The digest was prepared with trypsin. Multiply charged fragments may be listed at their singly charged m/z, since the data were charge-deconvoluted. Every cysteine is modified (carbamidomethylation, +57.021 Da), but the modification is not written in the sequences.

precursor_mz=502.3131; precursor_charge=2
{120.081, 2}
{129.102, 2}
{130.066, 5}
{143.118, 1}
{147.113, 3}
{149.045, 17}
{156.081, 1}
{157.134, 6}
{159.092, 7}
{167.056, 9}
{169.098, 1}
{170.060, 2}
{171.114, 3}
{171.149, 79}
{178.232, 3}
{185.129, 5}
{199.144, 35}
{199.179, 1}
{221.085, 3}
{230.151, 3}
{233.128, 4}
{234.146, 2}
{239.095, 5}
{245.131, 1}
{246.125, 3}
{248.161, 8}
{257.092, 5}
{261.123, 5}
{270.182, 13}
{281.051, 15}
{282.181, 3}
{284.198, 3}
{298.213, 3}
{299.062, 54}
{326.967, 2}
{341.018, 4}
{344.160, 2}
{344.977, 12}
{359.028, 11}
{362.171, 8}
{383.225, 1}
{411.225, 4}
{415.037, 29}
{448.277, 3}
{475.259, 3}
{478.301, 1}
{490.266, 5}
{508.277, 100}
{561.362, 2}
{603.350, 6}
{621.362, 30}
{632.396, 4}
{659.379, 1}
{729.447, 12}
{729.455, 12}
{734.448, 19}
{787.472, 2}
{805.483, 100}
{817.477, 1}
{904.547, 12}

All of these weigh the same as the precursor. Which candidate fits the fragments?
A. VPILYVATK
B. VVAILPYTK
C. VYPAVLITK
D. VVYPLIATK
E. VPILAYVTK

Which one? B, VVAILPYTK. Matched ions (b and y): 3 for A, 10 for B, 3 for C, 5 for D and 3 for E.

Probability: 0.99
Matched peaks:
147.113,y1
248.161,y2
411.225,y3
508.277,y4
621.362,y5
734.448,y6
805.483,y7
904.547,y8
199.144,b2
270.182,b3
129.102,y1-H2O
230.151,y2-H2O
490.266,y4-H2O
603.350,y5-H2O
787.472,y7-H2O
171.149,a2
143.118,internal VA-CO
157.134,internal AI-CO
171.114,internal VA
185.129,internal AI
233.128,internal PY-CO
261.123,internal PY
284.198,internal VAI
298.213,internal AIL
344.160,internal PYT-H2O
362.171,internal PYT
475.259,internal LPYT